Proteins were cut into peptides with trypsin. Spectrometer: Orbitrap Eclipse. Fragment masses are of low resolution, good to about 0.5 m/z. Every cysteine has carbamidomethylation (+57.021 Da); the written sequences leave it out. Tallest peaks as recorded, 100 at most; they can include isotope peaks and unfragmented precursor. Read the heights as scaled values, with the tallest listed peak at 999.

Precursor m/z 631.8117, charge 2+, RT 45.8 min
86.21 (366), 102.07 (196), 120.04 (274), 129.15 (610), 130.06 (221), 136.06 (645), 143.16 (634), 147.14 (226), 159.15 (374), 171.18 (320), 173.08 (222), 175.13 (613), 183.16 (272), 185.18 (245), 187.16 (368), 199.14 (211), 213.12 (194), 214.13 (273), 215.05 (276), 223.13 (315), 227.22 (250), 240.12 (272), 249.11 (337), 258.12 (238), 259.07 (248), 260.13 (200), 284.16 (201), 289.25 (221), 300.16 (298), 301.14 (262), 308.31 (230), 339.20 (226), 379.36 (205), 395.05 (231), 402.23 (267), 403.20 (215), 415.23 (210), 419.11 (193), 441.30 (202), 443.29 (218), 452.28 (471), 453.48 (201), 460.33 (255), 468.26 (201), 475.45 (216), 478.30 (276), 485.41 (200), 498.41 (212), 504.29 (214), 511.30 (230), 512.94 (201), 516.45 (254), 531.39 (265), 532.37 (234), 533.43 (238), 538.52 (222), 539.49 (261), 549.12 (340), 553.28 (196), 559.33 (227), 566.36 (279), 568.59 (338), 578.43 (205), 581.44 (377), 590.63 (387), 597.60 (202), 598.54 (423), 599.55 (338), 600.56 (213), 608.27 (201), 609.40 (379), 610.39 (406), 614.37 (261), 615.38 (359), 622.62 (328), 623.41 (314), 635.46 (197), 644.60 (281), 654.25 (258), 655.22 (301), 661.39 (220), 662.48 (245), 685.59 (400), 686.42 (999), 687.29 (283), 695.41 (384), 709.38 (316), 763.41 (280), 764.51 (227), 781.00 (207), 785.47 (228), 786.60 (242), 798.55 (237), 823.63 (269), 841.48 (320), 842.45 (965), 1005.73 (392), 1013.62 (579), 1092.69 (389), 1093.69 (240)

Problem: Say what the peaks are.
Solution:
  175.13 y1+
  289.25 y2+
  452.28 y3+
  615.38 y4+
  686.42 y5+
  785.47 y6+
  842.45 y7+
  1005.73 y8+
  1092.69 y9+
  171.18 b2+
  258.12 b3+
  478.30 b5+
  240.12 b3-H2O+
  460.33 b5-H2O+
  559.33 b6-H2O+
  143.16 a2+
  622.62 prec-H2O++
  86.21 imm(L/I)
  136.06 imm(Y)
  687.29 y5+ M+1
  1093.69 y9+ M+1

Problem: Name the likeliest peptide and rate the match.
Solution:
#1 GISYGVAYYNR, firm